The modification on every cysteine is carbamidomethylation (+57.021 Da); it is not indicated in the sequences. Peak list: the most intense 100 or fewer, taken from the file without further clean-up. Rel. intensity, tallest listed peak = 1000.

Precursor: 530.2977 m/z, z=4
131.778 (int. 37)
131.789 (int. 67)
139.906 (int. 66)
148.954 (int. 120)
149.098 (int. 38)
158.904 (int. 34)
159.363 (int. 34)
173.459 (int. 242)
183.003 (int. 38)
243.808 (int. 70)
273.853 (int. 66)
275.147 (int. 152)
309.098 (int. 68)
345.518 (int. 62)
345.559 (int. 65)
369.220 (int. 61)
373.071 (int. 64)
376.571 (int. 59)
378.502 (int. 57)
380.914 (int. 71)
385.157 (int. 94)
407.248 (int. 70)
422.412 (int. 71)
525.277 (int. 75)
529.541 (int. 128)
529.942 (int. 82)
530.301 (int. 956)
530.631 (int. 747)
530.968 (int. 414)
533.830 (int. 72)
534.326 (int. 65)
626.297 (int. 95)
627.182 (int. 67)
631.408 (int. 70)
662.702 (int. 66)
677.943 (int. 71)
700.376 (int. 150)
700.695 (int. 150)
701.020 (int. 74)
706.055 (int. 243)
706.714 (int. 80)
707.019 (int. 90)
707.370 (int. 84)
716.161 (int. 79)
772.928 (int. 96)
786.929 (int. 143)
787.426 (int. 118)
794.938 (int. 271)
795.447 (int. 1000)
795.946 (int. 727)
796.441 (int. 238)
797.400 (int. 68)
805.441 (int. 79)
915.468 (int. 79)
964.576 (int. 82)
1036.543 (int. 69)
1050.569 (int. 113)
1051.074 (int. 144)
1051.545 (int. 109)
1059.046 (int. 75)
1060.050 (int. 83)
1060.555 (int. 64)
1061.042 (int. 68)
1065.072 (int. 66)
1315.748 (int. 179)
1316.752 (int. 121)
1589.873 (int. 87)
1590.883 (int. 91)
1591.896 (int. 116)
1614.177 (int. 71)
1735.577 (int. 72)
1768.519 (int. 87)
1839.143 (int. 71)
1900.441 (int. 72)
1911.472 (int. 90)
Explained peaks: 1589.87 (c_14+); 795.45 (c_14++); 530.30 (parent++++); 795.95 (c_14++ M+1); 796.44 (c_14++ M+2); 1590.88 (c_14+ M+1); 1591.90 (c_14+ M+2)
First choice: KPSVTKPNNIKAM(ox)FIASAGK (possible)

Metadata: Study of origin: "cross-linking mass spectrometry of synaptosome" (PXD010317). The biological material was derived from Mus musculus. Sample conditions: run type: fraction series; strain: C57BL/6; material: hippocampus; extract: synaptosome fraction; treatment: DSSO cross-linking; fraction: SCX fraction 19. The digesting enzyme was trypsin. Precursors were fragmented using ETD; instrument: LTQ Orbitrap Elite.